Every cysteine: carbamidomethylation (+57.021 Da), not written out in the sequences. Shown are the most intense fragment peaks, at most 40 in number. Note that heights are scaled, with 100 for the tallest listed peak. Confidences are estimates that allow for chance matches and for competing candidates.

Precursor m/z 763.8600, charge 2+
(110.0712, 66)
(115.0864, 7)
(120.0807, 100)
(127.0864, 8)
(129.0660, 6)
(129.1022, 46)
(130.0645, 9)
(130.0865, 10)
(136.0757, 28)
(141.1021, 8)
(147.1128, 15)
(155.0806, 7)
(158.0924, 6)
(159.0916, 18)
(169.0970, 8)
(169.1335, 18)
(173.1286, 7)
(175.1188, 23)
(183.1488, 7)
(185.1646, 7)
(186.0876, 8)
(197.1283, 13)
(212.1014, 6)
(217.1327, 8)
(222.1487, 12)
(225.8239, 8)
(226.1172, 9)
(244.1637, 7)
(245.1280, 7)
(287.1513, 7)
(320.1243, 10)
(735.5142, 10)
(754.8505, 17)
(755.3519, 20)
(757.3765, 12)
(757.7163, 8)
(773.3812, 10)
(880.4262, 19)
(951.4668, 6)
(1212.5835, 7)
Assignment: QWFNAPFAMTGEK [60%]
Peak identities: imm(F) at 120.08; y1-H2O at 129.10; precursor-NH3++ at 755.35; y8 at 880.43; imm(W) at 159.09; precursor-H2O++ at 754.85; y1 at 147.11; y1-NH3 at 130.09; y11 at 1212.58; a2 at 287.15; y9 at 951.47

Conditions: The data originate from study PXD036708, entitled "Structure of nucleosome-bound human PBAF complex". Derived from Homo sapiens. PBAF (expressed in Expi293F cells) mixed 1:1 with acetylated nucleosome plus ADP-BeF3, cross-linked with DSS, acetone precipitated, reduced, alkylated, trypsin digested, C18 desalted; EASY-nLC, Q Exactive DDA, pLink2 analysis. Digestion was done with trypsin. These are HCD spectra acquired on Q Exactive.